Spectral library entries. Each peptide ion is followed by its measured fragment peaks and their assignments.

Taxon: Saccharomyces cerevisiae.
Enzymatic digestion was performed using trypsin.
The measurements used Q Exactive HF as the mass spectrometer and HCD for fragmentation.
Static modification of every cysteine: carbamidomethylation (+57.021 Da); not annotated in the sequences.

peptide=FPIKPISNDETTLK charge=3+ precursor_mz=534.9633
110.072 8
117.066 16
120.081 100 Imm-F
129.102 78 y1-H2O
130.086 18 y1-NH3
136.076 20
145.061 20
147.113 31 y1
169.098 10
183.149 43
184.072 13
187.107 16
211.144 36
215.103 18
217.133 11 a2
235.144 9 b4-NH3^2
242.186 7 y2-H2O
260.197 12 y2
261.194 16
272.124 24
325.188 12
331.703 9
332.194 14
343.198 7
361.245 12 y3
380.229 37
425.719 9
427.731 13
449.771 9
453.246 9
454.229 11
462.293 10 y4
469.252 18
485.244 15
485.757 8
485.940 17 y13^3
508.318 9
526.262 12
559.291 12 y10^2
565.346 8 b5-H2O
568.322 12
569.325 14
591.336 11 y5
594.297 10
623.339 24 y11^2
662.404 11
680.355 10
695.348 22
697.361 22
698.367 42
706.362 18 y6
724.384 10
730.392 7
759.452 35
781.409 26
808.433 17
820.405 10 y7
853.448 12
854.456 36
868.442 15
907.442 27 y8
925.465 21
969.483 34
1117.573 52 y10
Certainty: 0.99

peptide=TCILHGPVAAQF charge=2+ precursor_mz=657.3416
101.071 17 Imm-Q
102.055 12
110.072 17 Imm-H
119.082 8
120.081 67 Imm-F
129.102 30
136.076 79
143.082 11
153.102 8
159.092 7
166.086 16 y1
171.077 14
171.113 10
175.119 10
181.097 7
183.149 15
189.086 8
199.108 8
200.104 10
201.124 7
211.145 12
216.134 10
217.080 8
229.155 14
237.123 17
262.086 10 b2
265.119 6
270.169 30
272.126 6
274.091 6
276.134 20 y2-H2O
277.119 20 y2-NH3
308.197 7
337.179 9
375.166 6 b3
382.246 6
383.228 7
389.131 15
425.734 16
439.731 11 b8^2
442.278 40
467.734 8
468.227 18
479.301 8
488.211 9
512.257 21
522.307 10
539.331 100
597.319 11 a5
617.241 9
625.313 10 b5
673.348 10
682.335 16 b6
688.278 10
702.393 27
716.317 25
831.438 9
878.454 18 b8
903.406 9
918.470 12
926.455 16
949.491 23 b9
1020.532 16 b10
1023.510 18
Certainty: 0.90

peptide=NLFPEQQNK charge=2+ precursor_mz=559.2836
101.071 11 Imm-Q
104.053 6
110.072 16
120.081 19 Imm-F
129.102 14 y1-H2O
130.086 3 y1-NH3
136.076 70
147.113 7 y1
155.118 4
159.113 4
165.055 4
173.129 4
175.119 5
182.081 18
183.113 7
185.129 3
187.108 6
197.129 3
200.140 33 a2
201.123 5
211.107 2 b2-NH3
212.020 4
215.102 5
216.098 3
228.134 14 b2
235.144 100
237.087 3
244.166 3
251.103 8
261.156 3 y2
262.071 6
263.139 20
271.141 3
279.098 7
297.108 29
311.171 3
316.167 5
331.209 7
339.200 7
339.697 3
353.189 10
355.161 6 int. PEQ
371.200 4
372.188 10 y6^2
375.204 8 b3
378.166 11
380.714 3
404.716 3
418.713 10
483.219 4 int. PEQQ
500.247 4 y4-NH3
517.277 3 y4
588.311 9
606.289 4
677.335 6
702.379 3
705.379 6
743.369 20 y6
790.411 4
808.423 4
831.415 3
836.421 6
890.435 5 y7
907.497 3
Certainty: 0.99

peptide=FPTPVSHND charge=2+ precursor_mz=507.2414
110.070 5 Imm-H
120.081 9 Imm-F
129.102 4
136.076 5
143.116 2
156.076 5
171.113 6
175.119 3
181.095 1
182.079 1
183.148 1
185.092 2
187.107 2
199.107 7
201.123 4
213.086 2
215.103 2
217.133 7 a2
225.097 2
226.118 2
227.115 2 b2-H2O
229.118 4
231.058 1 y2-NH3
233.127 2
245.128 6 b2
248.088 2 y2
279.133 100
326.182 1
334.653 6 y6^2
346.176 3 b3
376.170 1 y7-H2O^2
383.193 1
385.139 3 y3
394.160 8
421.218 2 int. PVSH
433.703 2 y8^2
444.257 2
455.156 1 y4-NH3
472.179 6 y4
490.250 1
504.261 1
512.296 1
513.302 1
535.262 2 int. PVSHN
569.347 1
571.244 2 y5
611.368 1
612.364 2
650.295 1 y6-H2O
651.272 3 y6-NH3
668.299 21 y6
698.393 2
699.399 4
722.359 2
746.393 2
751.349 1
752.335 1
769.342 6 y7
779.340 1
798.470 2
843.448 1
866.403 2 y8
885.118 1
913.511 1
Certainty: 0.90